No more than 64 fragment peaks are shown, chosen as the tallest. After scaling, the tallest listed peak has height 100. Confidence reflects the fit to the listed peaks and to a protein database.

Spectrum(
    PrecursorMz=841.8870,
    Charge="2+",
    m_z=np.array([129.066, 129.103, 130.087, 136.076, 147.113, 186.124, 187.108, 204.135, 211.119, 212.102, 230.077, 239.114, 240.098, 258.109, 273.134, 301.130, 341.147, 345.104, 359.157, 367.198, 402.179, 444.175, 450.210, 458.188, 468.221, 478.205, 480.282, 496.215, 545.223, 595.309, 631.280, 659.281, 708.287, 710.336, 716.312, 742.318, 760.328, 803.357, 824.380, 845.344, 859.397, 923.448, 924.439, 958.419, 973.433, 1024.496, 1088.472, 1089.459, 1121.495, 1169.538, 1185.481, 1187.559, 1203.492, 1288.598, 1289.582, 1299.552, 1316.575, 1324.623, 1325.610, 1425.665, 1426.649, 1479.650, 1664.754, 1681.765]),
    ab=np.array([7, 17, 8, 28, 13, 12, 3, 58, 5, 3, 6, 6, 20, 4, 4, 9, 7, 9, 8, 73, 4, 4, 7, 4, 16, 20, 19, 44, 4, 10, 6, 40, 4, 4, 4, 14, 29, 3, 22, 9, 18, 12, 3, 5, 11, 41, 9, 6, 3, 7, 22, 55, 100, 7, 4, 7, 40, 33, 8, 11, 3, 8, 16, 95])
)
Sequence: (ac)-SQTHYTVNDDIYGK (0.99)
Error: +0.6 ppm; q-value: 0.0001; Protein: Paxillin isoform X2 (LOC113506681, A0A7E5WWU4); Location: 2-15; Taxon: Trichoplusia ni; Neutral mass: 1681.759 Da; Order not fixed by the main ion series: S1-Q2
Interpreted peaks: y1 at 147.113; y2 at 204.135; y3 at 367.198; y4 at 480.282; y5 at 595.309; y6 at 710.336; y7 at 824.380; y8 at 923.448; y9 at 1024.496; y10 at 1187.559; y11 at 1324.623; y12 at 1425.665; b2 at 258.109; b3 at 359.157; b4 at 496.215; b5 at 659.281; b6 at 760.328; b7 at 859.397; b8 at 973.433; b9 at 1088.472; b10 at 1203.492; b11 at 1316.575; b12 at 1479.650; y1-H2O at 129.103; y1-NH3 at 130.087; y2-H2O at 186.124; y2-NH3 at 187.108; b2-H2O at 240.098; b3-H2O at 341.147; b4-H2O at 478.205; b6-H2O at 742.318; b10-H2O at 1185.481; b11-NH3 at 1299.552; a4 at 468.221; a5 at 631.280; int. TH-CO at 211.119; int. ND at 230.077; int. TH at 239.114; int. HY-CO at 273.134; int. HY at 301.130; int. NDD at 345.104; int. THY at 402.179; int. VNDD at 444.175; int. NDDI at 458.188; imm Y at 136.076

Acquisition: The study covers Spodoptera frugiperda and Trichoplusia ni. Proteolytic enzyme: trypsin. Where isotope peaks gave a fragment's charge, it was converted to its singly charged m/z.